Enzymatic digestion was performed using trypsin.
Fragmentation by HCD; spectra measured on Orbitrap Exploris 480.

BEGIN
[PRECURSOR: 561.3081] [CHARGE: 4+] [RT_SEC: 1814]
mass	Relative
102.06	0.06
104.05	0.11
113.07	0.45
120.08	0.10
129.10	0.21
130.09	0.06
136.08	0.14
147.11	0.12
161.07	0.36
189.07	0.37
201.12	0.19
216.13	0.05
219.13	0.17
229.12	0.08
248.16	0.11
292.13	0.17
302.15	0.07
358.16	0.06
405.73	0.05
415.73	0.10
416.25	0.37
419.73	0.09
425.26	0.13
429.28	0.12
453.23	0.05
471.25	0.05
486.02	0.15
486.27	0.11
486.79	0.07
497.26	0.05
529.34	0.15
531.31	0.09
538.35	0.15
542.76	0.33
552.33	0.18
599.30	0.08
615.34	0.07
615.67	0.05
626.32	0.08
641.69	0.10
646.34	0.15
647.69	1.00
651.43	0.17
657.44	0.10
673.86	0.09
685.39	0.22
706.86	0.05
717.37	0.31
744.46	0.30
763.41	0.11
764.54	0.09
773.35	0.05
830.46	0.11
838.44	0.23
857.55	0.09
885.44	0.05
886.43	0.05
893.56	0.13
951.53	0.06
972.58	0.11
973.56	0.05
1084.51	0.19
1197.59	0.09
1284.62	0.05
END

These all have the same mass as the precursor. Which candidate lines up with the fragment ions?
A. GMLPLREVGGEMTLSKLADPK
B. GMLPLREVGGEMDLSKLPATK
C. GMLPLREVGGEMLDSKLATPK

(B)
Counting the matched b and y ions gives 9 for A, 16 for B and 13 for C.

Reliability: secure
Assigned peaks: {"647.69": "y18³⁺", "189.07": "b2", "416.25": "y4", "161.07": "a2", "744.46": "y7", "685.39": "y19³⁺", "129.10": "y1-H2O", "201.12": "int. LS", "486.02": "y18⁴⁺", "529.34": "y5", "147.11": "y1", "429.28": "y8²⁺", "104.05": "imm M", "972.58": "y9", "486.27": "y18⁴⁺ iso1", "248.16": "y2", "657.44": "y6", "673.86": "y13²⁺", "857.55": "y8", "229.12": "int. EV", "302.15": "b3", "615.34": "y17³⁺", "486.79": "y9²⁺", "102.06": "imm E", "130.09": "y1-NH3", "497.26": "b10-NH3²⁺", "216.13": "int. SK"}